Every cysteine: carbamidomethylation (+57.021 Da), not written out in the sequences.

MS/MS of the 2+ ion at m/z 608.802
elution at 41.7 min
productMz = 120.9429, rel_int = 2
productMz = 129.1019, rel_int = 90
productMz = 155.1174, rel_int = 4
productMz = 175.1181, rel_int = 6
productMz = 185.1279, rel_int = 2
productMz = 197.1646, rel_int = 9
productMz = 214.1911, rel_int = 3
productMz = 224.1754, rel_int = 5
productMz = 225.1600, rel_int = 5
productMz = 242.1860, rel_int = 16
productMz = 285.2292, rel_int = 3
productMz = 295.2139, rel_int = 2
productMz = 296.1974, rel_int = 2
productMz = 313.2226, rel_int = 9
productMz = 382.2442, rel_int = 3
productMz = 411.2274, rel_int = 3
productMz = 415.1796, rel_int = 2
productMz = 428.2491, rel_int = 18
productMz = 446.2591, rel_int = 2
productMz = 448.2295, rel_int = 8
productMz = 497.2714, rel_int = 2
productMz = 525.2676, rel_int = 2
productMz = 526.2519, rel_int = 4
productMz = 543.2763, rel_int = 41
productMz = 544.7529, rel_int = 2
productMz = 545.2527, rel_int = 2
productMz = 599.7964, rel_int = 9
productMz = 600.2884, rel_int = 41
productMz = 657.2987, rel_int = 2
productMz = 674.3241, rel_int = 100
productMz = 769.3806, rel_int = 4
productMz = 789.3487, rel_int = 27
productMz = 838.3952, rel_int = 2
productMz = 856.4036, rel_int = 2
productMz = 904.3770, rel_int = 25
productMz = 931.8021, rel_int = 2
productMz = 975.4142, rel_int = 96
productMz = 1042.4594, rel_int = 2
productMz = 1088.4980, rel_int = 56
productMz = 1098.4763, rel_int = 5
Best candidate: KLADDPESWR (confidence 0.99)
Modifications: none | Theoretical neutral mass: 1215.5884 Da | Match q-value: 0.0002 | Protein match: Pre-mRNA-splicing factor ATP-dependent RNA helicase-like protein cdc28 (cdc28, Q10752) | Protein positions: 220-229 | Precursor neutral mass: 1215.589 Da | Order not shown by the fragments: P6-E7
Explained peaks: y5 674.3241 | y8 975.4142 | y9 1088.4980 | precursor-NH3++ 600.2884 | b5 543.2763 | y6 789.3487 | y7 904.3770 | b4 428.2491 | b2 242.1860 | precursor-H2O++ 599.7964 | b3 313.2226 | y3 448.2295 | y1 175.1181 | b2-NH3 225.1600 | b2-H2O 224.1754 | b5-NH3 526.2519 | a2 214.1911 | b4-NH3 411.2274 | a3 285.2292 | b8 856.4036 | y9++ 13C 545.2527 | LA internal 185.1279 | b3-H2O 295.2139 | b3-NH3 296.1974 | LADD internal 415.1796 | y5-NH3 657.2987 | y9++ 544.7529 | b5-H2O 525.2676 | b8-H2O 838.3952

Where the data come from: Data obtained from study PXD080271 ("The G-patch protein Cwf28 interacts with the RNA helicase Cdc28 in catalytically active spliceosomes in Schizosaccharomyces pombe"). Material from Schizosaccharomyces pombe was analysed. Sample conditions: strain: h- cwf28-TAP::KanMX4; genotype: Cwf28 C-terminally TAP-tagged; material: tandem affinity purification eluate from cells; treatment: bait: Cwf28-TAP; medium: YE + 5S, 32 °C; extract: tandem affinity purification, tryptic digest. Proteins were proteolysed with trypsin. Spectra from LTQ Orbitrap Elite, fragmentation method HCD.